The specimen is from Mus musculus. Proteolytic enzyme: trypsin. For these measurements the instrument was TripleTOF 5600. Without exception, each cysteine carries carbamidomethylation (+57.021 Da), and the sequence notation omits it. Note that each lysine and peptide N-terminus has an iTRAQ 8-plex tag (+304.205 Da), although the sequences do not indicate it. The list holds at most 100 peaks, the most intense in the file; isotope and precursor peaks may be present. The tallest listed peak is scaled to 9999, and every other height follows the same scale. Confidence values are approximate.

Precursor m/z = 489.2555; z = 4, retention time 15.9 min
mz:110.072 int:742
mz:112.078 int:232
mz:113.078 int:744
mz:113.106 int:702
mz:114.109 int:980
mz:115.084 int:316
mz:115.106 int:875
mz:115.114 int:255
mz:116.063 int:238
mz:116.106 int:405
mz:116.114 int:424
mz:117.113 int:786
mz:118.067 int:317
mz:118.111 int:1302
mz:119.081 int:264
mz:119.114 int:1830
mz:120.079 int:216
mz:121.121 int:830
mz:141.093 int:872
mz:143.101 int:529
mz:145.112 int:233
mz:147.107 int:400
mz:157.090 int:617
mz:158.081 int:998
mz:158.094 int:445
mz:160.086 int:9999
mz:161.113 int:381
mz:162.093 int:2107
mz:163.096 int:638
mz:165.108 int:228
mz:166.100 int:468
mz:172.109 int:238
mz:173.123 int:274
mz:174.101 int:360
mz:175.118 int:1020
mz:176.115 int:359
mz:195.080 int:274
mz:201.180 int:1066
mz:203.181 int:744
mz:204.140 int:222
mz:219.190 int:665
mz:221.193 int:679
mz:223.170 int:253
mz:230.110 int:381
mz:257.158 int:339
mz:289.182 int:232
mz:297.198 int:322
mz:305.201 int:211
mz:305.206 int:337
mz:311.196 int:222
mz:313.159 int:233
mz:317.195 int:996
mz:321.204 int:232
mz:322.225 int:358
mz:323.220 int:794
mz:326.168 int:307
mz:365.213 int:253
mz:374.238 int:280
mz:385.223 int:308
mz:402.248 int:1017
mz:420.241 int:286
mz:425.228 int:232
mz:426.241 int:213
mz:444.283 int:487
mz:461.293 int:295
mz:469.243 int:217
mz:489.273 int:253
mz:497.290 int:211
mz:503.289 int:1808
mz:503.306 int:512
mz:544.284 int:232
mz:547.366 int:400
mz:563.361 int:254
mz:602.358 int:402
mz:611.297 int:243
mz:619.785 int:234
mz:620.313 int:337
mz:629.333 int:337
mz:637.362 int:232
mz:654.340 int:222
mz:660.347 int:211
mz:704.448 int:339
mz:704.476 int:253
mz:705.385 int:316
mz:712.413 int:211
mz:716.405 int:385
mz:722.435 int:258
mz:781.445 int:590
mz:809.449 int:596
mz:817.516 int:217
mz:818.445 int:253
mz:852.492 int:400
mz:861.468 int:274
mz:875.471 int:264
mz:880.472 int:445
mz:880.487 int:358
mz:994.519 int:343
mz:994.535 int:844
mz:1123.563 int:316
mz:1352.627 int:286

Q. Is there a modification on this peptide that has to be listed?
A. No, none to report.

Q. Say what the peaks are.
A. 119.114 = tag reporter, 503.289 = y4, 118.111 = tag reporter, 175.118 = y1, 402.248 = y3, 114.109 = tag reporter, 115.106 = tag reporter, 994.535 = b6, 121.121 = tag reporter, 117.113 = tag reporter, 113.106 = tag reporter, 809.449 = b4, 116.114 = tag reporter, 116.106 = tag reporter, 602.358 = y5, 852.492 = a5, 716.405 = y6, 880.487 = b5, 257.158 = y2-NH3, 1123.563 = b7, 705.385 = b3-NH3, 385.223 = y3-NH3, 1352.627 = b9, 115.114 = tag reporter, 611.297 = b8-NH3(2+)

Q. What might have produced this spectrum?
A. RFNSANEDNVTQVR, probability 0.99

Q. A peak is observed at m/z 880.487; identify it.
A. m/z 880.487, ion b5, the first 5 residues (RFNSA), charge 1+.

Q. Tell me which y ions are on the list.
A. y1, y3, y4, y5 and y6.

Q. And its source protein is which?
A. Catalase (Cat, P24270), residues 431 to 444.